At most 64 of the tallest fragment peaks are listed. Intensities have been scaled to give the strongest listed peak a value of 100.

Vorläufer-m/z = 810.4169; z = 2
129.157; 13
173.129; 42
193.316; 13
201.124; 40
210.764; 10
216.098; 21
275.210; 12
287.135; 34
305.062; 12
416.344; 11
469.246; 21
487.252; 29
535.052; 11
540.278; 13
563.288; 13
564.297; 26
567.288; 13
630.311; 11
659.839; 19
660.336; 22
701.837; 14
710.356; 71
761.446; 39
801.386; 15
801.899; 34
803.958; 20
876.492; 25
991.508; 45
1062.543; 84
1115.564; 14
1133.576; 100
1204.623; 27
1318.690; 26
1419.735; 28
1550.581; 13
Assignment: SITNAAADDGSTLQKK (99%)
PTMs: none | Chemical formula: C66H114N20O27 | Monoisotopic mass: 1618.8162 Da | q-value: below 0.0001 | Residues whose order the peaks leave open: S1-I2, G10-Q14
Matched peaks:
129.157; 13 <none>
173.129; 42 <a2>
193.316; 13 <none>
201.124; 40 <b2>
210.764; 10 <none>
216.098; 21 <int TN>
275.210; 12 <y2>
287.135; 34 <int TNA>
305.062; 12 <none>
416.344; 11 <none>
469.246; 21 <b5-H2O>
487.252; 29 <b5>
535.052; 11 <none>
540.278; 13 <b6-H2O>
563.288; 13 <none>
564.297; 26 <none>
567.288; 13 <y11++>
630.311; 11 <none>
659.839; 19 <y13++>
660.336; 22 <y13++ iso1>
701.837; 14 <y14-NH3++>
710.356; 71 <y14++>
761.446; 39 <y7>
801.386; 15 <none>
801.899; 34 <precursor-NH3++>
803.958; 20 <none>
876.492; 25 <y8>
991.508; 45 <y9>
1062.543; 84 <y10>
1115.564; 14 <y11-H2O>
1133.576; 100 <y11>
1204.623; 27 <y12>
1318.690; 26 <none>
1419.735; 28 <y14>
1550.581; 13 <none>

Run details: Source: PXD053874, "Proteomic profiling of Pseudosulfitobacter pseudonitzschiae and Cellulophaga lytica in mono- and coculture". The study's record names Cellulophaga lytica and Pseudosulfitobacter pseudonitzschiae. The sample: material: cells from agar colonies; medium: RMAR agar (1.2% agar). Proteins were proteolysed with trypsin. For these measurements the instrument was Orbitrap Exploris 480 and fragmentation was done by HCD.